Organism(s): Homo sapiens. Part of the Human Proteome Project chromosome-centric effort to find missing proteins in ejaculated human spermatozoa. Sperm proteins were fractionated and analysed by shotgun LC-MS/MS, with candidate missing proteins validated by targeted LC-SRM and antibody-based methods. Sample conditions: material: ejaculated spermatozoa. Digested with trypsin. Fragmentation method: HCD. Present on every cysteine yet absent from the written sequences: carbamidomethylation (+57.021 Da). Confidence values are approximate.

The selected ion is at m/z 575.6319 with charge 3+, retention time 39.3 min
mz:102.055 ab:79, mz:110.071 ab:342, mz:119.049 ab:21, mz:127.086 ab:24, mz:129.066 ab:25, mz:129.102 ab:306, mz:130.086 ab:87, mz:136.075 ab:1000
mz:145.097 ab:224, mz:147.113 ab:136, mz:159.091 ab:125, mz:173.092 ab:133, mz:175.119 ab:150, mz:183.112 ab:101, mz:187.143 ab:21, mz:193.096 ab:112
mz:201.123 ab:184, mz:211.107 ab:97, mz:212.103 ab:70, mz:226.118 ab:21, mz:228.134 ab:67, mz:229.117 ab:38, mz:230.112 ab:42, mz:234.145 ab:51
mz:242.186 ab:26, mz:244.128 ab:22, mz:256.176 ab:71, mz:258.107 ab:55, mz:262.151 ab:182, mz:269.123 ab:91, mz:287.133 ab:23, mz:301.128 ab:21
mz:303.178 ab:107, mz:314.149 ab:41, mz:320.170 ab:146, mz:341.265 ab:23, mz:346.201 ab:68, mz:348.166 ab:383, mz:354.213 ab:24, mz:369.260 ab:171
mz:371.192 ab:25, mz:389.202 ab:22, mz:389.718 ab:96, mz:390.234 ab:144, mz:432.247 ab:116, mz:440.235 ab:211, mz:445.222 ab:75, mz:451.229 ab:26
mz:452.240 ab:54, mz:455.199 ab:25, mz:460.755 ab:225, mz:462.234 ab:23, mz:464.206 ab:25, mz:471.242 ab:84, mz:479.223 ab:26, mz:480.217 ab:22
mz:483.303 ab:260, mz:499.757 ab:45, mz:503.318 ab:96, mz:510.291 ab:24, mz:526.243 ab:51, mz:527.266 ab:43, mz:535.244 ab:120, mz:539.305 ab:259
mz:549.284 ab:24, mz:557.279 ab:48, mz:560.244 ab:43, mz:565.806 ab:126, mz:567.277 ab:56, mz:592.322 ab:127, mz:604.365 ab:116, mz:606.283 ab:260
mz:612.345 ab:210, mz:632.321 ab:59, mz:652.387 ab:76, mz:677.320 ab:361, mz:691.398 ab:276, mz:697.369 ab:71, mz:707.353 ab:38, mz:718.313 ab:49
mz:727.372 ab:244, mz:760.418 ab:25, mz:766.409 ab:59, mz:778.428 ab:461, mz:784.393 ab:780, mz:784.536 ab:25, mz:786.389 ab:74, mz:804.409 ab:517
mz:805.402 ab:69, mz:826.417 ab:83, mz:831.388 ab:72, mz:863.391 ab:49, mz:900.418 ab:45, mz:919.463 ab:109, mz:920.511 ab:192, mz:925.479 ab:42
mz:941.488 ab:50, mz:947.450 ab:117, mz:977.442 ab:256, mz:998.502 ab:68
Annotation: y1 +K at 147.113; y3 +KD at 390.234; y4 +I at 503.318; y5 +T at 604.365; y6 +S at 691.398; y6 2+ at 346.201; y7 +S at 778.428; y7 2+ at 389.718; y8 +Y at 941.488; y9 2+ +G at 499.757; y10 2+ +D at 557.279; b2 +RV at 256.176; b3 +L at 369.260; b4 +N at 483.303; b5 +E at 612.345; b6 +D at 727.372; b7 +G at 784.393; b8 +Y at 947.450; y1-H2O at 129.102; y1-NH3 at 130.086; y2-H2O at 244.128; y7-H2O at 760.418; a3 at 341.265; a8 at 919.463; internal-SSTI at 389.202; imm. E at 102.055; imm. Y at 136.075
Call: RVLNEDGYSSTIKDK
Est. probability: 0.99
Other candidates: none found
Molecular formula: C73H121N21O27
Mass error: -0.1 ppm
Share of listed intensity explained: 41%
Measured neutral mass: 1723.874 Da